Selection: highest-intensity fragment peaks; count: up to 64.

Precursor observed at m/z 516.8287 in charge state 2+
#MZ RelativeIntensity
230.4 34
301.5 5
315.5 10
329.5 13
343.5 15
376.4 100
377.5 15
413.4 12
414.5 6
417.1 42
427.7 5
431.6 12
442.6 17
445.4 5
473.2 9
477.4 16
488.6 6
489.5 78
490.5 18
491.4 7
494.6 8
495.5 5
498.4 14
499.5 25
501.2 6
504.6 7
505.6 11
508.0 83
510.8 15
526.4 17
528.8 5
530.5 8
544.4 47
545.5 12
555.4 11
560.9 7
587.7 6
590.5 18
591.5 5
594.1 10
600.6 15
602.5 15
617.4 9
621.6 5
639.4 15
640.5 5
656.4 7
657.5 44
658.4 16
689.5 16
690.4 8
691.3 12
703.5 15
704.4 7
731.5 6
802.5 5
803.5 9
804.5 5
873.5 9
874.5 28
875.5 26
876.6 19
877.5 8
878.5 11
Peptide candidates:
* SLTEILK[+229.1629] | 0.98
Backbone bonds with an ion: 5 of 6 | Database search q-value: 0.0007 | Neutral mass: 1031.643 Da | Stretches of unproven order: S1-L2
Assignments:
| m/z | ion |
|---|---|
| 376.4 | y(1) |
| 377.5 | y(1) 13C |
| 417.1 | y(5)^2 |
| 489.5 | y(2) |
| 490.5 | y(2) 13C |
| 508.0 | parent-18^2 |
| 526.4 | b(5)-18 |
| 544.4 | b(5) |
| 545.5 | b(5) 13C |
| 602.5 | y(3) |
| 639.4 | b(6)-18 |
| 657.5 | b(6) |
| 658.4 | b(6) 13C |
| 731.5 | y(4) |

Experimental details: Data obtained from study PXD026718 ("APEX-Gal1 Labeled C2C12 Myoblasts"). The sample under study is from Mus musculus. Recorded for this sample: strain: C2C12; material: myoblast cells; treatment: APEX-galectin-1 proximity labeling; extract: streptavidin enrichment of biotinylated proteins. Digest: trypsin. Mass spectrometer Orbitrap Fusion, fragmentation CID. The fragment scans are low resolution (about ±0.5 m/z).